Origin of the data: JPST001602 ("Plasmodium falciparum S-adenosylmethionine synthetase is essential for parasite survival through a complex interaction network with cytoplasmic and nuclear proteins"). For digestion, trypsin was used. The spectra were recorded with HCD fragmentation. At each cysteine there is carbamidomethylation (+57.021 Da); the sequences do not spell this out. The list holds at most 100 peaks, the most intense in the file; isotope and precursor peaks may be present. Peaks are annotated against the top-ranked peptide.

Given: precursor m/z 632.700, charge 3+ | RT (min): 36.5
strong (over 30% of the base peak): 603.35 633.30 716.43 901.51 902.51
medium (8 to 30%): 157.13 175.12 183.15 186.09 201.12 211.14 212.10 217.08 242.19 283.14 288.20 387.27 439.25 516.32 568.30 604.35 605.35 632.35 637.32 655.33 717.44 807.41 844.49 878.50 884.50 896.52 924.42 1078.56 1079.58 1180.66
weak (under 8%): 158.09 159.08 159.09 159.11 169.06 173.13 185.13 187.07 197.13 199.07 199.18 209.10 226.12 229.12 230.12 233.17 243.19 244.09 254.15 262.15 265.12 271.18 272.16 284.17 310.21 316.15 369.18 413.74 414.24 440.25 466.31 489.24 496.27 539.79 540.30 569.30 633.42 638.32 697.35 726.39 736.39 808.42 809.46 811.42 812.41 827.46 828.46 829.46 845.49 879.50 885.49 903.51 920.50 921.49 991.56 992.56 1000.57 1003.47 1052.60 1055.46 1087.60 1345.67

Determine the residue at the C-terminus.
Residue: arginine (R).

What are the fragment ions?
y1 (175.12), y2 (288.20), y3 (387.27), y4 (516.32), y5 (603.35), y6 (716.43), y7 (844.49), y8 (901.51), y9 (1000.57), y10 (1087.60), b2 (242.19), b8 (896.52), b10 (1052.60), b11 (1180.66), y1-NH3 (158.09), y2-NH3 (271.18), y7-NH3 (827.46), y7-H2O^2 (413.74), y8-NH3 (884.50), b8-H2O (878.50), b8-NH3^2 (440.25), internal LS-CO (173.13), internal PL-CO (183.15), internal GQ (186.09), internal ES-H2O (199.07), internal LS (201.12), internal PL (211.14), internal ES (217.08), internal VE (229.12), internal PLV (310.21), internal ESV (316.15), internal PLVE (439.25), internal PLVEE (568.30), internal PLVEES (655.33), b2 isotope (243.19), y7-H2O^2 isotope (414.24), y5 isotope (604.35), y5 2nd isotope (605.35), y6 isotope (717.44), b8-H2O isotope (879.50), y8 isotope (902.51), y8 2nd isotope (903.51)

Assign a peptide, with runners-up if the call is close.
LKPLVEESVGQLSEVLR
Certainty: 99%

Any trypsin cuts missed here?
No, none.

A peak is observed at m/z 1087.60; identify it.
m/z: 1087.60 | Ion: y10 | Description: the last 10 residues (SVGQLSEVLR), charge 1+

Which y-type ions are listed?
y1, y2, y3, y4, y5, y6, y7, y8, y9 and y10.

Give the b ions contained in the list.
b2, b8, b10 and b11.